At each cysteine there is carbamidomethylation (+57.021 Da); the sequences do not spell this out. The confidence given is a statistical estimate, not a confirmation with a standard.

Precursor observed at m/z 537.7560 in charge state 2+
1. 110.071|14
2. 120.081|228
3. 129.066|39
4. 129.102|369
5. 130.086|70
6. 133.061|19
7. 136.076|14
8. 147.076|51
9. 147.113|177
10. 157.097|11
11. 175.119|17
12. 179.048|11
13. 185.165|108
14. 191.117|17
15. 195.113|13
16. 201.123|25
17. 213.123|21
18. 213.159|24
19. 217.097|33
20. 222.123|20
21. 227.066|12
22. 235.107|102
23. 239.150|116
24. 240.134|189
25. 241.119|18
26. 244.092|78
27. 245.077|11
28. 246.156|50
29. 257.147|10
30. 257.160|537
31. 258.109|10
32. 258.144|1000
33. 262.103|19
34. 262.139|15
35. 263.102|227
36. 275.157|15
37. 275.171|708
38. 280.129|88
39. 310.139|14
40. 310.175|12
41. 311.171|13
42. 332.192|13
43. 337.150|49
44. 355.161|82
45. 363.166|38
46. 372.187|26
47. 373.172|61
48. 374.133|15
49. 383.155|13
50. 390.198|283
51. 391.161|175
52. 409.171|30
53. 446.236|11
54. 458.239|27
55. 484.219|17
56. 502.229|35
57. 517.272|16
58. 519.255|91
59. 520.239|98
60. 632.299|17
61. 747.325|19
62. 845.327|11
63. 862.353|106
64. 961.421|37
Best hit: IVDDDANNAK (prob. 0.90)
Modifications: none | Mass error: -1.4 ppm | Intensity explained: 18% | Source protein: CD81 antigen (CD81, Q3ZCD0) | Peptide ends: one end was not made by the enzyme | Residues the ladder does not order: N8-A9
Labelled peaks:
| m/z | ion |
|---|---|
| 129.102 | y1-H2O |
| 130.086 | y1-NH3 |
| 147.113 | y1 |
| 185.165 | a2 |
| 201.123 | y2-NH3 |
| 213.159 | b2 |
| 310.175 | b3-H2O |
| 332.192 | y3 |
| 446.236 | y4 |
| 517.272 | y5 |
| 632.299 | y6 |
| 747.325 | y7 |
| 845.327 | y8-NH3 |
| 862.353 | y8 |
| 961.421 | y9 |

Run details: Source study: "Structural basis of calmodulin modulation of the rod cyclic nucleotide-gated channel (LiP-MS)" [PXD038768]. Source species: Bos taurus. The sample: material: rod outer segment membranes. Protease: trypsin. Spectra were acquired by HCD fragmentation; the instrument was Orbitrap Exploris 480.